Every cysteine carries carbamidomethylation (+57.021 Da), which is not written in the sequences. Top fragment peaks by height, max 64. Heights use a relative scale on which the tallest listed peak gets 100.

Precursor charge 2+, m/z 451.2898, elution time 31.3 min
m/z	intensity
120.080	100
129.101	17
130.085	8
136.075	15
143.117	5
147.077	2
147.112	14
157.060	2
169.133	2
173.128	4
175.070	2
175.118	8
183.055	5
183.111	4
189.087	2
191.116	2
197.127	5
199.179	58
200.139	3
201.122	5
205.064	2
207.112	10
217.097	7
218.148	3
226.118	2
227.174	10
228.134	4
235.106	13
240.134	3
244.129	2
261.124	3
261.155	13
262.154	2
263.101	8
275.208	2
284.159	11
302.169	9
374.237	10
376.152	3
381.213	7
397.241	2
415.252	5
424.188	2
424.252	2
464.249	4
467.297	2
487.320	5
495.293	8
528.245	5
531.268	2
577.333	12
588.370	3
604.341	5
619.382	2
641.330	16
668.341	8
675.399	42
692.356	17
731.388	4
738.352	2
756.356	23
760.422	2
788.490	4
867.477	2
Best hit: LISTIINK
Confidence: confident, 99%
Also possible: none
Calculated monoisotopic mass: 900.5644 Da | Precursor error: +0.7 ppm | Share of listed intensity explained: 37% | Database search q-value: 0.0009 | Measured neutral mass: 900.565 Da | Residues the ladder does not order: none
Interpreted peaks: 129.10 (y1-H2O+), 130.09 (y1-NH3+), 147.11 (y1+), 199.18 (a2+), 227.17 (b2+), 244.13 (y2-NH3+), 261.16 (y2+), 284.16 (int. IST-H2O), 302.17 (int. IST), 374.24 (y3+), 397.24 (b4-H2O+), 415.25 (b4+), 487.32 (y4+), 588.37 (y5+), 675.40 (y6+), 788.49 (y7+)

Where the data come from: Sampled organism(s): Caenorhabditis elegans. Conditions of this sample: material: embryos; treatment: heat stress (26 °C); extract: GFP-Trap immunoprecipitation. The protease used was trypsin. These are HCD spectra acquired on Orbitrap Exploris 480.